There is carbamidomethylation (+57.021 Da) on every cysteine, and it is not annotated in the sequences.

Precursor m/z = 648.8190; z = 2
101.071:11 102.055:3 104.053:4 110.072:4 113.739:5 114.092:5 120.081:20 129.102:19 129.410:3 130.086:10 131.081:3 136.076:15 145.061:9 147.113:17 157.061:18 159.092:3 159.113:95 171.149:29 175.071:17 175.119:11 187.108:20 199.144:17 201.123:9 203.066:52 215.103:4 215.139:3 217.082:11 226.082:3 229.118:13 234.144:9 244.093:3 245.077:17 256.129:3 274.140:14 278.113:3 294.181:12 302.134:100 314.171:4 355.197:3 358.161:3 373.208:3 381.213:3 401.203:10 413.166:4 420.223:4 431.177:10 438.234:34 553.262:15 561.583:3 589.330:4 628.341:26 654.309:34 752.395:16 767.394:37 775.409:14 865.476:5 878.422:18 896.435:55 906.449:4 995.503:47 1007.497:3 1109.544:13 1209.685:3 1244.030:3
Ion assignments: 147.11: y1 +K, 294.18: y2 +F, 381.21: y3 +S, 438.23: y4 +G, 553.26: y5 +D, 654.31: y6 +T, 767.39: y7 +L, 896.44: y8 +E, 995.50: y9 +V, 203.07: b2 +SD, 302.13: b3 +V, 401.20: b4 +V, 129.10: y1-H2O, 130.09: y1-NH3, 420.22: y4-H2O, 878.42: y8-H2O, 175.07: a2, 274.14: a3, 373.21: a4, 145.06: internal GS, 171.15: internal VV-CO, 187.11: internal DV-CO, 199.14: internal VV, 201.12: internal VE-CO, 215.10: internal DV, 215.14: internal LT, 217.08: internal TD, 229.12: internal VE, 314.17: internal DVV, 102.06: imm(E), 120.08: imm(F)
Ranking:
1. SDVVELTDGSFK 0.99
Modifications: none
Intensity explained: 66%
Backbone bonds with an ion: 10 of 11
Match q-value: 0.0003
Precursor neutral mass: 1295.623 Da
Cleavage: one end was not made by the enzyme
Stretches of unproven order: S1-D2

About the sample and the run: The digestion used trypsin. Instrument | Q Exactive.